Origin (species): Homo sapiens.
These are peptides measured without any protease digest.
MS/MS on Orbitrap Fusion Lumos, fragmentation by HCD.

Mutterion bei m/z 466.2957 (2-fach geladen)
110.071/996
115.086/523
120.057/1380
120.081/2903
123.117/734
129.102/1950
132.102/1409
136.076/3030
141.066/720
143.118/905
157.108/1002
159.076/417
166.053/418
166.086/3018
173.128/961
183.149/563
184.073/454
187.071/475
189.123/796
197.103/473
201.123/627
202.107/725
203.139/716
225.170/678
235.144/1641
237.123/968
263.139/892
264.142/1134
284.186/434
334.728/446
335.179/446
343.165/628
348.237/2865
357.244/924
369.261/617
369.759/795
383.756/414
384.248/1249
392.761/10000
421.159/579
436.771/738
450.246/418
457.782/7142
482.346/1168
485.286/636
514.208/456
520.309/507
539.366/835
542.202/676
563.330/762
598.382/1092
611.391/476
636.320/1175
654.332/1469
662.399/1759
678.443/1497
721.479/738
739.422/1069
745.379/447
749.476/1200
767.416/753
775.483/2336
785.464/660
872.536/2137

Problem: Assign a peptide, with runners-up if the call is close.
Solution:
1) RLVIGRAF, 0.99

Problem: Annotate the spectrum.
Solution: precursor-NH3²⁺ (457.782), y(1) (166.086), F immonium (120.081), b(6)²⁺ (348.237), y(7) (775.483), y(6) (662.399), b(6)-NH3 (678.443), b(7)-NH3 (749.476), b(4) (482.346), y(2) (237.123), b(5) (539.366), y(5) (563.330), b(3) (369.261), y(4) (450.246), b(7)²⁺ (383.756)